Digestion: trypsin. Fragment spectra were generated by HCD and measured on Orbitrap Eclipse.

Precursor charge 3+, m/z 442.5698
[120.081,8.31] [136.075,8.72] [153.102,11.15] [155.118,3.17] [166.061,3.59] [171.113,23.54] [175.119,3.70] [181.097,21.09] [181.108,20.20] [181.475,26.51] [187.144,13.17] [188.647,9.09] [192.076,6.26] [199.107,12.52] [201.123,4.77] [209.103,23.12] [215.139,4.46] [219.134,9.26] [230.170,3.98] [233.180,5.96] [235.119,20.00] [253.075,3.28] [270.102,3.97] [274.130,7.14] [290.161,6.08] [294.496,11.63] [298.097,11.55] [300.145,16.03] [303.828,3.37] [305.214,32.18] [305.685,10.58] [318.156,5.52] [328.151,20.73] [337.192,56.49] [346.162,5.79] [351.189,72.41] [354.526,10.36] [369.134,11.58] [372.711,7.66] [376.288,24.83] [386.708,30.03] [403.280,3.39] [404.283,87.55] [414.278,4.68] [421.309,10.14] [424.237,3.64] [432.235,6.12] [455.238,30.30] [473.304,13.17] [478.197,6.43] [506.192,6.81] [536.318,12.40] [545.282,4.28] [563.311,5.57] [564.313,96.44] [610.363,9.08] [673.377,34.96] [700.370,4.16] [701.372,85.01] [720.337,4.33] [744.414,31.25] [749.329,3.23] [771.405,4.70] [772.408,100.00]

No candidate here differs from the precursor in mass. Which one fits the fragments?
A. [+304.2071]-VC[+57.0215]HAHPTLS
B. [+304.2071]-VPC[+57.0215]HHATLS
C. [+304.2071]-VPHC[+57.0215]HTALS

It's A: [+304.2071]-VC[+57.0215]HAHPTLS.

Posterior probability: 0.95
Peak identities:
m/z 219.134: y2+
m/z 404.283: b1+
m/z 564.313: b2+
m/z 701.372: b3+
m/z 351.189: b3++
m/z 772.408: b4+
m/z 386.708: b4++
m/z 455.238: b5++
m/z 201.123: y2-H2O+
m/z 545.282: b7-H2O++
m/z 376.288: a1+
m/z 536.318: a2+
m/z 673.377: a3+
m/z 744.414: a4+
m/z 171.113: int PT-CO
m/z 181.097: int PT-H2O
m/z 181.108: int HA-CO
m/z 187.144: int TL-CO
m/z 199.107: int PT
m/z 209.103: int HA
m/z 215.139: int TL
m/z 235.119: int HP
m/z 270.102: int C[+57.0215]H-CO
m/z 298.097: int C[+57.0215]H
m/z 346.162: int HAH
m/z 369.134: int C[+57.0215]HA
m/z 506.192: int C[+57.0215]HAH
m/z 305.214: tag ion